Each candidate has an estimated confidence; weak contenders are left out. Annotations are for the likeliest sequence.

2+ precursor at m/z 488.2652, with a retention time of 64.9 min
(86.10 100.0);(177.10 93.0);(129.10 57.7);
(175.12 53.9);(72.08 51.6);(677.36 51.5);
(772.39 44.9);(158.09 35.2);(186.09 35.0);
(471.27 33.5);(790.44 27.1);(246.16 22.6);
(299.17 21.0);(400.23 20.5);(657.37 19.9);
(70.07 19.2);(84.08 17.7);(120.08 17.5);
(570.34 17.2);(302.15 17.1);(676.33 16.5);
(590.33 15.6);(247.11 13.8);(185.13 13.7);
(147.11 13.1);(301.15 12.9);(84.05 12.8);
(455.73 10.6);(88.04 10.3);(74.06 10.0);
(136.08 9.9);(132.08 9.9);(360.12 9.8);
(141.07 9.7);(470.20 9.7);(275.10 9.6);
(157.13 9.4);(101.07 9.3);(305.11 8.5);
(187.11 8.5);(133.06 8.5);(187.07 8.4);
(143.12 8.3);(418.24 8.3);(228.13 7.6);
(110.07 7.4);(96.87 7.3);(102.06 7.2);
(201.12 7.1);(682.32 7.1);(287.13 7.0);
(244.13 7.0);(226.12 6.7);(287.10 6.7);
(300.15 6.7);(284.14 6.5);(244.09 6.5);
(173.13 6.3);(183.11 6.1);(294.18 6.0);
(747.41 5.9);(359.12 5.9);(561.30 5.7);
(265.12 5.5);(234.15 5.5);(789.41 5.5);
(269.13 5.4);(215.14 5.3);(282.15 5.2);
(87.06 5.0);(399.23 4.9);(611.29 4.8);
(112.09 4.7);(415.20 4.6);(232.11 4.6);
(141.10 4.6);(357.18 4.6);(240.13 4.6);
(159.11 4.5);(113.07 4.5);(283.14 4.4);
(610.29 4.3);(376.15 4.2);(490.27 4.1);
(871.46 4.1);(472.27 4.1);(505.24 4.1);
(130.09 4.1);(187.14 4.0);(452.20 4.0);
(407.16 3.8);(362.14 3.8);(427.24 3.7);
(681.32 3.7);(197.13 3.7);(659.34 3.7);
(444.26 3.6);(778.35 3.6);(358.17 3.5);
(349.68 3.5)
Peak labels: L/I immonium (86.10) | y1 (175.12) | y7 (677.36) | a2 (158.09) | b2 (186.09) | y5-H2O (471.27) | y8 (790.44) | y2 (246.16) | b3 (299.17) | y4-H2O (400.23) | y6 (590.33) | T immonium (74.06) | y4 (418.24) | int TAA (244.13) | int TAA-H2O (226.12) | b3-NH3 (282.15) | a1 (87.06) | R-NH3 immonium (112.09) | y7-H2O (659.34)
Possible identities:
- NALSTAATAR [99%]
Modifications: none | Molecular formula: C39H70N14O15 | Precursor mass error: +1.4 ppm | Intensity explained: 36% | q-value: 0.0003 | Order not shown by the fragments: N1-A2, T5-A6, A7-T8

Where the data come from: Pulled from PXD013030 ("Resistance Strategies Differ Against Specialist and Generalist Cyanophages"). Recorded for this sample: organism: Synechococcus; treatment: cyanophage infection. Enzymatic digestion was performed using trypsin. Acquisition details: instrument Q Exactive, fragmentation HCD.